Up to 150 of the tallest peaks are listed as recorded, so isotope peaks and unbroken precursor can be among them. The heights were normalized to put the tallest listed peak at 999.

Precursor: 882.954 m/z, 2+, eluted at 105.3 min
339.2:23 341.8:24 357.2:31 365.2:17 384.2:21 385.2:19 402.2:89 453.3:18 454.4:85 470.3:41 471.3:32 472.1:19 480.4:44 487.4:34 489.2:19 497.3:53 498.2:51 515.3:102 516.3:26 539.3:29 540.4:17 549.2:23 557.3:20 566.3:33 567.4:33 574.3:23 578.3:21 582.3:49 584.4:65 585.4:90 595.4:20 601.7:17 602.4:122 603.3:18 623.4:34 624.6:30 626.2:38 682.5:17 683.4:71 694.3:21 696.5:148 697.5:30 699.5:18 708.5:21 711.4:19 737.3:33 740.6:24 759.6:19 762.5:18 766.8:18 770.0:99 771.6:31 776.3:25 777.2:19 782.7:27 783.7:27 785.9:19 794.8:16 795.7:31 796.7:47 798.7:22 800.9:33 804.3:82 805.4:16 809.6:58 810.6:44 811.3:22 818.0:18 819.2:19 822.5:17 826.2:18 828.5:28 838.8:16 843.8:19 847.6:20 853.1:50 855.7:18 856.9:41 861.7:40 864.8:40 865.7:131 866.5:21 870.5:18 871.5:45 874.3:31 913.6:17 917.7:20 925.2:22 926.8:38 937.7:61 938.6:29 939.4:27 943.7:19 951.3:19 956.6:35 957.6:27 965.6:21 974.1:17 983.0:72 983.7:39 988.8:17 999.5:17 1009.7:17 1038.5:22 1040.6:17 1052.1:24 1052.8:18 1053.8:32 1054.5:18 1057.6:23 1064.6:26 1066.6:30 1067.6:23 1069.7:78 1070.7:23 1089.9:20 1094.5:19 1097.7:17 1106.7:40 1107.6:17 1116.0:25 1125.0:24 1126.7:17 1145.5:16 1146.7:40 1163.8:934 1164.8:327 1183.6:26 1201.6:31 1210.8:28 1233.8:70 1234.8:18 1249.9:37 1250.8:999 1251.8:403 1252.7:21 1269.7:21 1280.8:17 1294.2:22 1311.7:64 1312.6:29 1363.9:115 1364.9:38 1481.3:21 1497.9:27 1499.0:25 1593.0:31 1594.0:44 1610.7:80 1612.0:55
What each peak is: y10 (1250.8), y9 (1163.8), y10 isotope (1251.8), y9 isotope (1164.8), y5 (696.5), b6 (602.4), y11 (1363.9), b5 (515.3), b6-NH3 (585.4), b4 (402.2), y3 (454.4), y13^2+ (804.3), b10 (1069.7), b6-H2O (584.4), b12 (1311.7), y7 (937.7), y6 (809.6), b5-H2O (497.3), y9-NH3 (1146.7), y11 isotope (1364.9), b9 (956.6), a5 (487.4), y8 (1066.6), y5 isotope (697.5), b12 isotope (1312.6), b8 (828.5), b9 isotope (957.6), b13 (1497.9), b11 (1183.6), b5 isotope (516.3), b13 isotope (1499.0), y8 isotope (1067.6), a6 (574.3), b10 isotope (1070.7), b4-H2O (384.2), b6 isotope (603.3)
Assignment: SANEISPEQINQWIK[Label:13C(6)15N(2)] (confidence 0.99)
Modifications: a heavy SILAC label on K15
Theoretical neutral mass: 1763.8934 Da
Share of listed intensity explained: 57%
Bond coverage: 11 of 14
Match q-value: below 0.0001
Taxon: Staphylococcus aureus
Neutral mass: 1763.893 Da
Order taken from the database: S1-A2, N3-E4, I14-K15

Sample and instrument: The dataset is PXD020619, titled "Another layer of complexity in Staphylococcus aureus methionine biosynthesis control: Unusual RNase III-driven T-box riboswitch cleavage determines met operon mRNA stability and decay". Organism: Staphylococcus aureus subsp. aureus str. Newman. Peptides were produced with trypsin as the protease. Fragmentation used: CID. MS2 resolution: low (0.5 m/z tolerance).